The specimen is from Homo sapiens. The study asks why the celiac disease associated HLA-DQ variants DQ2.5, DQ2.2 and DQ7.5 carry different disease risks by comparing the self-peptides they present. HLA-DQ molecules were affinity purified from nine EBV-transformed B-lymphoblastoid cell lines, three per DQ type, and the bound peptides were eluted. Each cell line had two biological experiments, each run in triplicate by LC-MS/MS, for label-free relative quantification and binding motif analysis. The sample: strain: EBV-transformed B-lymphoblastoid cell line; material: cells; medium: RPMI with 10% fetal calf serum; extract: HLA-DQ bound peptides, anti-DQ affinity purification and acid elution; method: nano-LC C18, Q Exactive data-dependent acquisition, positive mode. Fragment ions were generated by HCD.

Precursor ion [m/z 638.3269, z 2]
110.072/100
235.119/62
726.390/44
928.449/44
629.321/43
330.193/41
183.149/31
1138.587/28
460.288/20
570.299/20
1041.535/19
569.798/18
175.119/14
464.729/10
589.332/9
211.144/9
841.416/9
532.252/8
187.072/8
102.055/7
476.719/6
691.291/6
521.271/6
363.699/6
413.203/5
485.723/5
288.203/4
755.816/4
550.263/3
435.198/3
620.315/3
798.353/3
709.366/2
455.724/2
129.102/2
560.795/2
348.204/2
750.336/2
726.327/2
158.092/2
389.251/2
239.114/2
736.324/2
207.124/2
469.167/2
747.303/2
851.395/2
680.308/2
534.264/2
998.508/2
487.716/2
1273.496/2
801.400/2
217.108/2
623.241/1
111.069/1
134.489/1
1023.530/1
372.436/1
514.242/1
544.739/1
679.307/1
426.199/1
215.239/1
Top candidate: HPISDHEATLR - 50%; else HPLSDHEATLR - 50%
Observed mass: 1274.639 Da
What each peak is, assuming the first:
| m/z | ion |
|---|---|
| 102.055 | immonium E |
| 110.072 | immonium H |
| 158.092 | y1-NH3+ |
| 175.119 | y1+ |
| 183.149 | int. PI-CO |
| 207.124 | a2+ |
| 211.144 | int. PI |
| 217.108 | b2-H2O+ |
| 235.119 | b2+ |
| 288.203 | y2+ |
| 330.193 | b3-H2O+ |
| 348.204 | b3+ |
| 363.699 | y6++ |
| 389.251 | y3+ |
| 413.203 | int. PISD |
| 435.198 | b8-H2O++ |
| 455.724 | y8-H2O++ |
| 460.288 | y4+ |
| 464.729 | y8++ |
| 469.167 | int. SDHE |
| 485.723 | b9-H2O++ |
| 521.271 | y9++ |
| 532.252 | b5-H2O+ |
| 550.263 | b5+ |
| 560.795 | y10-H2O++ |
| 569.798 | y10++ |
| 570.299 | y10++ isotope |
| 589.332 | y5+ |
| 629.321 | p-H2O++ |
| 679.307 | int. PISDHE |
| 709.366 | y6-NH3+ |
| 726.390 | y6+ |
| 798.353 | b7-H2O+ |
| 841.416 | y7+ |
| 928.449 | y8+ |
| 1023.530 | y9-H2O+ |
| 1041.535 | y9+ |
| 1138.587 | y10+ |